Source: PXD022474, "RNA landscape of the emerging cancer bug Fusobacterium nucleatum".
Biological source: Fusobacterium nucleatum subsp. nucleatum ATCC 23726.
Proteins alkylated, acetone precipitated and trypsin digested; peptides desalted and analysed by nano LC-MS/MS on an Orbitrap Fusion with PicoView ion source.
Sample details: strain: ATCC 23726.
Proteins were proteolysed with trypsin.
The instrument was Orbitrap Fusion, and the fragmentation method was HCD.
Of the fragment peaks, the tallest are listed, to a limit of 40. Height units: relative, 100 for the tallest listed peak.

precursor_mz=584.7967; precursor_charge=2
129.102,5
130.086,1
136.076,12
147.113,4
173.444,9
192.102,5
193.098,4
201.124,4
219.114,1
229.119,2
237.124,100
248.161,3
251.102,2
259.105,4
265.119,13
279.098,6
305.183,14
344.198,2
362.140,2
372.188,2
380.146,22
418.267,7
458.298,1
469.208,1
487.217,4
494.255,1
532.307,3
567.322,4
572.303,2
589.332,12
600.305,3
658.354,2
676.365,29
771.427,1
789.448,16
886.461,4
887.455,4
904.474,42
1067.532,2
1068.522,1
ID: TYDLSGNIGTK (confident)
Mods: none; Molecular formula: C50H81N13O19; Precursor error: +1.4 ppm; Share of listed intensity explained: 89%; Backbone bonds with an ion: 10 of 10; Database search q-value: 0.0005; Organism: Fusobacterium nucleatum; Stretches of unproven order: none
Annotation: y1-H2O+ at 129.102; y1-NH3+ at 130.086; imm. Y at 136.076; y1+ at 147.113; int(LS) at 201.124; int(DL) at 229.119; a2+ at 237.124; y2+ at 248.161; int(YD-CO) at 251.102; int(SGN) at 259.105; b2+ at 265.119; int(YD) at 279.098; y3+ at 305.183; b3-H2O+ at 362.140; int(LSGN) at 372.188; b3+ at 380.146; y4+ at 418.267; y5+ at 532.307; y6-NH3+ at 572.303; y6+ at 589.332; y7-H2O+ at 658.354; y7+ at 676.365; y8+ at 789.448; y9-H2O+ at 886.461; y9-NH3+ at 887.455; y9+ at 904.474; y10+ at 1067.532